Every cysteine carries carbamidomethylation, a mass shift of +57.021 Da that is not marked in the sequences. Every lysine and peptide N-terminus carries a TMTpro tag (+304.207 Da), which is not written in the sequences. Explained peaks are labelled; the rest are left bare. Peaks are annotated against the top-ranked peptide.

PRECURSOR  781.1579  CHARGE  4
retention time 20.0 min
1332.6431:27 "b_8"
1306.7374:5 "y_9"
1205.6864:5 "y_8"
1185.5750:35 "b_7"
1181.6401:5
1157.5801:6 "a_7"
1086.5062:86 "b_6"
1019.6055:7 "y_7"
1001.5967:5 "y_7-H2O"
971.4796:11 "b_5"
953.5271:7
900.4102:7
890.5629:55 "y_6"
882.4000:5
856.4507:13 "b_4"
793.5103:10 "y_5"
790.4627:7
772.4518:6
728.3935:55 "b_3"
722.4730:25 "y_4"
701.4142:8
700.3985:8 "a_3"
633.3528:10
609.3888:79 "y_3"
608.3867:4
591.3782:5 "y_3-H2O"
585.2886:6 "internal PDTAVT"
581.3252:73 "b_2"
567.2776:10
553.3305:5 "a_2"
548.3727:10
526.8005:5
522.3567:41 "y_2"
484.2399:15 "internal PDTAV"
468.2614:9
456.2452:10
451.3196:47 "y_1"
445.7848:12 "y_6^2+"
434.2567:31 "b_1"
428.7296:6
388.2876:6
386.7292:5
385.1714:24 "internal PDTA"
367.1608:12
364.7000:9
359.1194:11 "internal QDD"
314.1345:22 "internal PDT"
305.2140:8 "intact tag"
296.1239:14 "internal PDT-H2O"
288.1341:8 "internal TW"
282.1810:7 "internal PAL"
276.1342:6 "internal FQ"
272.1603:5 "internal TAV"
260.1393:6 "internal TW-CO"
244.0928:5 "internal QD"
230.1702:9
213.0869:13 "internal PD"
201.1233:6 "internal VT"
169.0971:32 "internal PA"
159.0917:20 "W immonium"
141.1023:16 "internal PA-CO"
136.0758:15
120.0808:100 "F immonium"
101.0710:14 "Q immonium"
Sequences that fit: {"EFFQDDVFPDTAVTWEPALSAK": "99%"}
Elemental formula: C133[13C]14H215N27[15N]4O43; Calculated mass: 3120.5941 Da; Bonds covered: 17 of 21; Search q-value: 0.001; Measured neutral mass: 3120.602 Da; Residues the ladder does not order: P9-V13

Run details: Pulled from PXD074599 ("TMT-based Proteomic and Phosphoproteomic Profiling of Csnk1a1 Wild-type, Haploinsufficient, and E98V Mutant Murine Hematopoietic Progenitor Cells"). The sample comes from Mus musculus. The study profiles the proteome and phosphoproteome of murine hematopoietic progenitor cells carrying different Csnk1a1 genotypes: wild type, heterozygous floxed, Cre-excised haploinsufficient (modelling del(5q) MDS) and the E98V point mutant. All genotypes were multiplexed with TMTpro 16-plex labelling, and the pooled peptides were high-pH fractionated, with phosphopeptides enriched for the phosphoproteome. Cleavage enzyme: trypsin. MS/MS on Orbitrap Exploris 480, fragmentation by HCD.